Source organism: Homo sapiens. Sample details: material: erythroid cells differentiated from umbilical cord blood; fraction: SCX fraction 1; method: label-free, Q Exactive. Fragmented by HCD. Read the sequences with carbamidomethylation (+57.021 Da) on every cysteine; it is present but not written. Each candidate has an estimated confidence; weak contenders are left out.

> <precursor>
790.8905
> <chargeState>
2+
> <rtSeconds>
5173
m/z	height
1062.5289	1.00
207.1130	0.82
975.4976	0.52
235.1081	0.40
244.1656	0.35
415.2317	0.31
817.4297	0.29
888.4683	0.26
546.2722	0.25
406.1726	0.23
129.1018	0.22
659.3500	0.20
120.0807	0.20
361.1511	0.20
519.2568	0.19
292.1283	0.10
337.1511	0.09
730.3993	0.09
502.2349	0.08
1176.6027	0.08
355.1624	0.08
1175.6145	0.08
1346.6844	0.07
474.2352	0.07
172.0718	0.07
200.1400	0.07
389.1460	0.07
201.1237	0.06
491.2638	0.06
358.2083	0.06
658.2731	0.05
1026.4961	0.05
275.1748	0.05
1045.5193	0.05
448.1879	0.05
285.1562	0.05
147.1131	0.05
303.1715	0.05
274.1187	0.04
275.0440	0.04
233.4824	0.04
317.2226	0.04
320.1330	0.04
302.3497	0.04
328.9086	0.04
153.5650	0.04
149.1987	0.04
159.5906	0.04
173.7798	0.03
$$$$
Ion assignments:
147.1131,y1+ +K
244.1656,y2+ +P
358.2083,y3+ +N
415.2317,y4+ +G
546.2722,y5+ +M
659.3500,y6+ +I
730.3993,y7+ +A
817.4297,y8+ +S
888.4683,y9+ +A
975.4976,y10+ +S
1062.5289,y11+ +S
1175.6145,y12+ +L
1346.6844,y14+ +GN
235.1081,b2+ +SF
292.1283,b3+ +G
406.1726,b4+ +N
519.2568,b5+ +L
129.1018,y1-H2O+
274.1187,b3-H2O+
389.1460,b4-NH3+
502.2349,b5-NH3+
207.1130,a2+
491.2638,a5+
172.0718,internal GN
201.1237,internal LS
285.1562,internal GNL
120.0807,imm. F
Peptide matches:
1) SFGNLSSASAIMGNPK [99%]
Modified residues: none
Chemical formula: C67H109N19O23S
Theoretical neutral mass: 1579.7664 Da
Bonds covered: 14 of 15